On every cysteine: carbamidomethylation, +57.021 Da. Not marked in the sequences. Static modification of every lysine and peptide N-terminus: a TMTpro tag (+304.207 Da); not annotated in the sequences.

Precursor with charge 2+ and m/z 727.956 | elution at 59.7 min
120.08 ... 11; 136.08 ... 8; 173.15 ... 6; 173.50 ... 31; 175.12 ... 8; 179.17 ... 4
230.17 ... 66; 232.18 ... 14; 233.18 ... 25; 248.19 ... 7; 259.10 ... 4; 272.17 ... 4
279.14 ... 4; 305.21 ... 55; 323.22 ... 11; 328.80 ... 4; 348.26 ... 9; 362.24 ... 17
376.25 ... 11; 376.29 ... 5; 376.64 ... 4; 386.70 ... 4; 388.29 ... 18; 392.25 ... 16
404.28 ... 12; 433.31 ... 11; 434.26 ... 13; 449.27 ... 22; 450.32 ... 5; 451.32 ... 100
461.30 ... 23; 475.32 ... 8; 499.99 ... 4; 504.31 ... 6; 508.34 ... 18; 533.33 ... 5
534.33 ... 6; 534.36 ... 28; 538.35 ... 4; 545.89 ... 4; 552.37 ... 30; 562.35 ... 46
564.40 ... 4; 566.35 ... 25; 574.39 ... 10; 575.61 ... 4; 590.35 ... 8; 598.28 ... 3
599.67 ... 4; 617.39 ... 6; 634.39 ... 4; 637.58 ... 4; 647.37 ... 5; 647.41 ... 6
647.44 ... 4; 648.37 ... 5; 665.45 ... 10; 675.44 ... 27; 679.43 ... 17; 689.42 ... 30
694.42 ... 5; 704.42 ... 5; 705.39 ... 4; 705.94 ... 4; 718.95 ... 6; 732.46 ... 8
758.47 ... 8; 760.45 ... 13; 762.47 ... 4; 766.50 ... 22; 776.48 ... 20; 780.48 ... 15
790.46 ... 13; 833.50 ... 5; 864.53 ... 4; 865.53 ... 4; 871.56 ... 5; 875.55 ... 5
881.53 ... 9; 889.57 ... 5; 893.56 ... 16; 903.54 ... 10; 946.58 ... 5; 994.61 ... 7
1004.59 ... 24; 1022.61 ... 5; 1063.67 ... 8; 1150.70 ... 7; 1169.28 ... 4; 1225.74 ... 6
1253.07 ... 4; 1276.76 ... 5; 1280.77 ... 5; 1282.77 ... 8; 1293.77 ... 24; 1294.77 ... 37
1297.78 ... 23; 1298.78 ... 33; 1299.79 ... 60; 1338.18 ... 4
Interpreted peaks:
451.32,y(1)
566.35,y(2)
679.43,y(3)
780.48,y(4)
893.56,y(5)
1063.67,y(7)
392.25,b(1)
449.27,b(2)
562.35,b(3)
675.44,b(4)
776.48,b(5)
889.57,b(6)
1004.59,b(7)
433.31,y(1)-H2O
762.47,y(4)-H2O
875.55,y(5)-H2O
758.47,b(5)-H2O
871.56,b(6)-H2O
534.36,a(3)
647.44,a(4)
718.95,prec-H2O++
305.21,whole tag
Candidate: SGILTLDK
Assignment confidence: 99%
Modified residues: only the fixed ones | Calculated mass: 1453.9001 Da | Share of listed intensity explained: 35% | Bond coverage: 7 of 7 | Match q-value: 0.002 | Species: Rattus norvegicus

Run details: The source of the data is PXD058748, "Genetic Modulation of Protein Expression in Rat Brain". The sample is from Rattus norvegicus. Conditions of this sample: material: whole brain. The peptides result from digestion with trypsin. Fragmentation: HCD; instrument: Orbitrap Fusion.